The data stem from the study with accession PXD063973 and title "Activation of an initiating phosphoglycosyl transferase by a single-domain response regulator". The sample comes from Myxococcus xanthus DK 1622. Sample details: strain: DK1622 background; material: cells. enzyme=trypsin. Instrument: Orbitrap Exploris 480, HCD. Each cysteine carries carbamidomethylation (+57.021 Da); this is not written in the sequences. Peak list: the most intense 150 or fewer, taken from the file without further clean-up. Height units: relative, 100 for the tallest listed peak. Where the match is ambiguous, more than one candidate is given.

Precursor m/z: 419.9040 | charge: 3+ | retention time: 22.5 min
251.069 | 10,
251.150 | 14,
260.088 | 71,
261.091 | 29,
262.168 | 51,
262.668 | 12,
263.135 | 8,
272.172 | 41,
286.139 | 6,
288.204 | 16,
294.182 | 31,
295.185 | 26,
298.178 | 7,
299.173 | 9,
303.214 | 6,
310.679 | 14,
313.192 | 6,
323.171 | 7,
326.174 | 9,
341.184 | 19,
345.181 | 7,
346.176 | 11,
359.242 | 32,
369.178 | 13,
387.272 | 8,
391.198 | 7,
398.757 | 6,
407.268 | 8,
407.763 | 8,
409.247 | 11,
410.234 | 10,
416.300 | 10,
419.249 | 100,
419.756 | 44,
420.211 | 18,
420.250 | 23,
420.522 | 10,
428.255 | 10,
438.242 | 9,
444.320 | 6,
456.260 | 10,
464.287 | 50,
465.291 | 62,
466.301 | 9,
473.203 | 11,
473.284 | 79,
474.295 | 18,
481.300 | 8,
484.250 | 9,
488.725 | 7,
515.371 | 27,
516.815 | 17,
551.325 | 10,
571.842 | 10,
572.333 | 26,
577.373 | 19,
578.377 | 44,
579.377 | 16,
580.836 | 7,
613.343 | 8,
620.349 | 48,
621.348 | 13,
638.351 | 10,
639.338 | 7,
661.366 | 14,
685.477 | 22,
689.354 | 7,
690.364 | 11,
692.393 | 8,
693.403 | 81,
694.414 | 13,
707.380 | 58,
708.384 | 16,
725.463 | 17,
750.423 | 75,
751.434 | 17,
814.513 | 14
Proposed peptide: PKDPLSFNAIR (very high)
Chemical formula: C57H92N16O16
Theoretical neutral mass: 1256.6877 Da
Precursor error: +1.9 ppm
Cleavages seen: 8 of 10
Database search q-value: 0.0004
Protein: DNA-directed RNA polymerase subunit beta' (rpoC, Q1D7U2)
Residues: 11-21
Taxon: Myxococcus xanthus
Observed mass: 1256.690 Da
Order taken from the database: K2-D3, I10-R11
Peak annotations: 288.204 [y(2)], 298.178 [int(PLS)], 299.173 [int(NAI)], 310.679 [y(5)²⁺], 313.192 [a(3)], 323.171 [b(3)-H2O], 326.174 [int(DPL)], 341.184 [b(3)], 359.242 [y(3)], 438.242 [b(4)], 456.260 [y(4)-NH3], 473.284 [y(4)], 551.325 [b(5)], 580.836 [y(10)²⁺], 620.349 [y(5)], 621.348 [y(5) isotope], 638.351 [b(6)], 690.364 [y(6)-NH3], 707.380 [y(6)], 708.384 [y(6) isotope]